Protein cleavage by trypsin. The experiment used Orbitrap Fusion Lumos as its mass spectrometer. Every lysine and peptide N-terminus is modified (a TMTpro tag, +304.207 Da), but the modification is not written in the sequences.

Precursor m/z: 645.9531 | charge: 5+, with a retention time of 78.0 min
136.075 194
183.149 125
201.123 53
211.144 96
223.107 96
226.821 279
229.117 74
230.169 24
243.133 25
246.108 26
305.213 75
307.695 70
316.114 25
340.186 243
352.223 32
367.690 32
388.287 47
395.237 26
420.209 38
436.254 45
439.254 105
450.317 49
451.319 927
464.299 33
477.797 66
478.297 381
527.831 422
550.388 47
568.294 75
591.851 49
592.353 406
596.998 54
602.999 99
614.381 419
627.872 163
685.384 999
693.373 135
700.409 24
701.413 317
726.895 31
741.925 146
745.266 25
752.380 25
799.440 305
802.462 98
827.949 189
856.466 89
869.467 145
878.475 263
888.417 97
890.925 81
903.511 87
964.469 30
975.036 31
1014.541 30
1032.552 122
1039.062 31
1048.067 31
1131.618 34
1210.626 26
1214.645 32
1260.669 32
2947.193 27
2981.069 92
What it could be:
* MSKVEADLN[+0.9840]GTPIEVETTSYK 99%
Modified residues: deamidation on N9
Chemical formula: C123[13C]21H236N26[15N]6O47S
Calculated monoisotopic mass: 3224.7308 Da
Mass error: -0.5 ppm
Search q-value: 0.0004
Source protein: Major outer membrane protein (Bd0427, Q6MQN4)
Protein positions: 213-233
Residues the ladder does not order: S2-K3, P12-I13
Peak labels: imm. Y 136.08, int(PI-CO) 183.15, int(VE-CO) 201.12, int(PI) 211.14, int(VE) 229.12, int(IE) 243.13, intact tag 305.21, y2²⁺ 307.70, int(EAD) 316.11, int(PIE) 340.19, b1 436.25, int(PIEV) 439.25, y1 451.32, b3²⁺ 478.30, b4²⁺ 527.83, int(PIEVE) 568.29, b5²⁺ 592.35, y2 614.38, b6²⁺ 627.87, b7²⁺ 685.38, y3 701.41, y10-H2O²⁺ 726.90, b8²⁺ 741.93, b9²⁺ 799.44, y4 802.46, b10²⁺ 827.95, b11-H2O²⁺ 869.47, b11²⁺ 878.48, y5 903.51, b13-NH3²⁺ 975.04, y6-H2O 1014.54, y6 1032.55, b14-H2O²⁺ 1039.06, b14²⁺ 1048.07, y7 1131.62, y8 1260.67